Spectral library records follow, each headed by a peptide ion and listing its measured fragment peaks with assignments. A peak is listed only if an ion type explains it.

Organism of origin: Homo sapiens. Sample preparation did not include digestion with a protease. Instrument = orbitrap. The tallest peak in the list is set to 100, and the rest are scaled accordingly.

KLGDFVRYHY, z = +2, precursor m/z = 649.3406
101.107	5	a1
110.072	6	imm. H
136.076	5	imm. Y
214.192	2	a2
224.176	3	b2-H2O
225.161	2	b2-NH3
242.186	4	b2
301.130	2	y2-H2O
319.141	5	y2
414.235	5	b4
482.206	2	y3
550.292	2	b9-NH3++
638.311	4	y4
737.377	5	y5
816.470	2	b7
884.445	26	y6
999.468	6	y7
1039.470	2	y8-NH3
1056.493	90	y8
1088.604	19	a9
1116.605	27	b9
1169.580	54	y9
1297.673	100	p
Certainty: 99%